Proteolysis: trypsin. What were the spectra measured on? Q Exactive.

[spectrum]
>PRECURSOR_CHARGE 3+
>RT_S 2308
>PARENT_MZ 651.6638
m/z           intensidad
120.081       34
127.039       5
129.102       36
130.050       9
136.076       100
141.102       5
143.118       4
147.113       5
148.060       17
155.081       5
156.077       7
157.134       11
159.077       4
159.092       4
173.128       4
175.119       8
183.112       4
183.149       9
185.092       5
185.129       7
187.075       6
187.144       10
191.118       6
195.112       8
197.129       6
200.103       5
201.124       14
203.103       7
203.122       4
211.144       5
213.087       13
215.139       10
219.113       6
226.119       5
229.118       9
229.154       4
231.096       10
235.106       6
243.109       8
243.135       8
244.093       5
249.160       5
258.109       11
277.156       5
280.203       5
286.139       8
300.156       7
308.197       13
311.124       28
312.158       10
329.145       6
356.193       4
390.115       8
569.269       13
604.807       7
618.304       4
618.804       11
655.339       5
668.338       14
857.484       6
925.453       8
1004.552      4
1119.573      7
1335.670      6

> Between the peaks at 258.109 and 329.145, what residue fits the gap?
The two peaks differ by 71.036; this matches alanine (A), residue mass 71.037.

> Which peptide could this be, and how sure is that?
ADAAKSPFHPDVVPPIYE
ID confidence: 0.99

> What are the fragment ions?
* 120.081 = immonium F
* 130.050 = y1-H2O
* 136.076 = immonium Y
* 148.060 = y1
* 159.077 = a2
* 183.149 = PI-CO internal
* 185.092 = SP internal
* 195.112 = PP internal
* 197.129 = VP internal
* 211.144 = PI internal
* 213.087 = PD internal
* 249.160 = IY-CO internal
* 258.109 = b3
* 277.156 = IY internal
* 308.197 = PPI internal
* 311.124 = y2
* 312.158 = b7-H2O^2
* 329.145 = b4
* 569.269 = b11^2
* 618.804 = b12^2
* 668.338 = b13^2
* 925.453 = b9
* 1335.670 = b13